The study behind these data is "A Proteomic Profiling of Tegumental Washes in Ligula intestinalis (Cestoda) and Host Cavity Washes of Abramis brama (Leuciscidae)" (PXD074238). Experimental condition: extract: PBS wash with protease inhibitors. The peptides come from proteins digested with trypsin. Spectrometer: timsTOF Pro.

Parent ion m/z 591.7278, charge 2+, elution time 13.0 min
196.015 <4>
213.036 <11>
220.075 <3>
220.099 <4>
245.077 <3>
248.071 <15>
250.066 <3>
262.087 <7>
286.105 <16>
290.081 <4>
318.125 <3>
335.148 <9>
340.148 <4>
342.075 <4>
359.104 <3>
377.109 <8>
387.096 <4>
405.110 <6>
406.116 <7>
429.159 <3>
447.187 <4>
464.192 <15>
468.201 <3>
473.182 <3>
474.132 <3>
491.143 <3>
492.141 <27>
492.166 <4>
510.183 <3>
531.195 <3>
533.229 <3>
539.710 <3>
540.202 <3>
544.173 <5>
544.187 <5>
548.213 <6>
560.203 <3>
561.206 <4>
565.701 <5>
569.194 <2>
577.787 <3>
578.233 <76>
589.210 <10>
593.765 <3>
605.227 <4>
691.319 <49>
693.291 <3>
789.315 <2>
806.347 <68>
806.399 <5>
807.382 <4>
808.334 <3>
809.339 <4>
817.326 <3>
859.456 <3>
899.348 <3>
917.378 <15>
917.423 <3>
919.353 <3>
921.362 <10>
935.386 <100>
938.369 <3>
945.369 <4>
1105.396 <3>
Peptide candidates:
1) SC(cam)EDINEC(cam)R (secure, 99%)
PTMs: carbamidomethylation on C2 and carbamidomethylation on C8; Calculated mass: 1181.4441 Da; Precursor error: -2.6 ppm; Intensity explained: 72%; Bonds covered: 7 of 8; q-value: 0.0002; Measured neutral mass: 1181.441 Da; Residues whose order the peaks leave open: C8-R9
Peak identities: a2 at 220.075; int ED at 245.077; b2 at 248.071; int C(cam)E-CO at 262.087; int C(cam)E at 290.081; y2-NH3 at 318.125; y2 at 335.148; b3-H2O at 359.104; b3 at 377.109; int C(cam)ED-H2O at 387.096; int C(cam)ED at 405.110; y3 at 464.192; y7²⁺ at 468.201; b4-H2O at 474.132; b4 at 492.141; y8-NH3²⁺ at 539.710; y8²⁺ at 548.213; y4-NH3 at 561.206; y4 at 578.233; b5 at 605.227; y5 at 691.319; y6-NH3 at 789.315; y6 at 806.347; y7-H2O at 917.378; y7 at 935.386